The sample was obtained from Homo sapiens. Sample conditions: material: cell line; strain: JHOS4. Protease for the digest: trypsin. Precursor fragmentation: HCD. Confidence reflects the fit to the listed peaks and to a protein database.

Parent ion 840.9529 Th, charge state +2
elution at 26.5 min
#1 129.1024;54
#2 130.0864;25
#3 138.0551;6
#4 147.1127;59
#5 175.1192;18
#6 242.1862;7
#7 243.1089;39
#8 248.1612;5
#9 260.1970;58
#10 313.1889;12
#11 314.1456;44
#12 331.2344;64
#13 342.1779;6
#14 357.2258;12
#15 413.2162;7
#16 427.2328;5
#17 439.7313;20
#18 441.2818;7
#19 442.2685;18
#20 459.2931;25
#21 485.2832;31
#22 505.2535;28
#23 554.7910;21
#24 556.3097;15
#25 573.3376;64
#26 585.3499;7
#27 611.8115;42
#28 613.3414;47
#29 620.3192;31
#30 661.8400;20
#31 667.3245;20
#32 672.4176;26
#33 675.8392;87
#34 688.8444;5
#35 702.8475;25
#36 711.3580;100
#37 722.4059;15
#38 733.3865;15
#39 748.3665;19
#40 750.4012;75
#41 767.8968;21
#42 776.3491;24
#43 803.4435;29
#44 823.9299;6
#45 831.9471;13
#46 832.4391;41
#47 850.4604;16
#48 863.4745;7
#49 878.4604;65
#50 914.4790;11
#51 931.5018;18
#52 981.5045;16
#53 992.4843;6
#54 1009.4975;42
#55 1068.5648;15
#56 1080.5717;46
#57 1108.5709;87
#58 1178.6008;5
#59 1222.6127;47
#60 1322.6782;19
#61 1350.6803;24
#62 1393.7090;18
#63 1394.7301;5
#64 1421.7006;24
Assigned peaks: 147.1127 [y(1) +K]; 260.1970 [y(2) +L]; 331.2344 [y(3) +A]; 459.2931 [y(4) +Q]; 573.3376 [y(5) +N]; 803.4435 [y(7) +MV]; 931.5018 [y(8) +Q]; 1068.5648 [y(9) +H]; 357.2258 [b(3) +RTV]; 485.2832 [b(4) +Q]; 613.3414 [b(5) +Q]; 750.4012 [b(6) +H]; 878.4604 [b(7) +Q]; 439.7313 [b(7)++]; 1009.4975 [b(8) +M]; 505.2535 [b(8)++]; 1108.5709 [b(9) +V]; 554.7910 [b(9)++]; 1222.6127 [b(10) +N]; 611.8115 [b(10)++]; 1350.6803 [b(11) +Q]; 675.8392 [b(11)++]; 1421.7006 [b(12) +A]; 711.3580 [b(12)++]; 767.8968 [b(13)++ +L]; 129.1024 [y(1)-H2O]; 130.0864 [y(1)-NH3]; 242.1862 [y(2)-H2O]; 441.2818 [y(4)-H2O]; 442.2685 [y(4)-NH3]; 556.3097 [y(5)-NH3]; 914.4790 [y(8)-NH3]; 992.4843 [b(8)-NH3]; 667.3245 [b(11)-NH3++]; 702.8475 [b(12)-NH3++]; 585.3499 [a(5)]; 722.4059 [a(6)]; 850.4604 [a(7)]; 981.5045 [a(8)]; 1080.5717 [a(9)]; 1322.6782 [a(11)]; 1393.7090 [a(12)]; 831.9471 [precursor-H2O++]; 832.4391 [precursor-NH3++]; 243.1089 [NQ internal]; 313.1889 [QAL internal]; 314.1456 [NQA internal]; 342.1779 [VNQ internal]; 413.2162 [VNQA internal]; 427.2328 [NQAL internal]
ID: RTVQQHQMVNQALK (99%)
PTMs: none
Molecular formula: C70H121N25O21S
Calculated mass: 1679.8890 Da
Precursor error: +1.4 ppm
Cleavages seen: 11 of 13
From protein: BolA-like protein 3 (BOLA3, Q53S33)
Protein positions: 76-89
Protein's organism: Homo sapiens
Observed mass: 1679.891 Da
Order not fixed by the main ion series: R1-V3